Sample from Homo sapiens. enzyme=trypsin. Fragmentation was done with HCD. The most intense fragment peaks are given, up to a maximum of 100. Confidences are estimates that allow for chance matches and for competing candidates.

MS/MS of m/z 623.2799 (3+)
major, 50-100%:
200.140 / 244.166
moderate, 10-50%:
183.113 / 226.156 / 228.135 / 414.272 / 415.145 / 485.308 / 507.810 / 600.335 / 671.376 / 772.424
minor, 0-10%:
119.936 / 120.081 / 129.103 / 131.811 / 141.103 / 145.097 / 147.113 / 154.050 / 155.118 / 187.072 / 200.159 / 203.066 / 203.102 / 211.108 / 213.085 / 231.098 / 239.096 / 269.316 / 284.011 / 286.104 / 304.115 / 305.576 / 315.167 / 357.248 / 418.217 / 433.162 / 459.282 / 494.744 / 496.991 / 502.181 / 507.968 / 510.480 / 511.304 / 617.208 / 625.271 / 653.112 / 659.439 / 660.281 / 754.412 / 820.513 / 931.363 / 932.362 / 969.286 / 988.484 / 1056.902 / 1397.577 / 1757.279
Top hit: NLSDTESDSM[+15.9949]TADAGLPK
Match probability: 99%
Mods: oxidation on M10 | Intensity explained: 74% | Bonds covered: 11 of 17 | Protein match: Uncharacterized protein C19orf44 (C19orf44, Q9H6X5) | Taxon: Homo sapiens | Precursor neutral mass: 1866.818 Da | Stretches of unproven order: N1-L2, D4-E6, S7-M10
Peaks accounted for: y1-H2O+ (129.103) | y1+ (147.113) | internal AD (187.072) | a2+ (200.140) | internal SD (203.066) | internal TE-CO (203.102) | b2-NH3+ (211.108) | internal TE-H2O (213.085) | y2-H2O+ (226.156) | b2+ (228.135) | internal TE (231.098) | y2+ (244.166) | internal SDT-H2O (286.104) | internal SDT (304.115) | b3+ (315.167) | y3+ (357.248) | y4+ (414.272) | y5+ (485.308) | y10-H2O++ (494.744) | y6+ (600.335) | b6+ (660.281) | y7+ (671.376) | y8-H2O+ (754.412) | y8+ (772.424) | b9-H2O+ (931.363) | b9-NH3+ (932.362) | y10-H2O+ (988.484)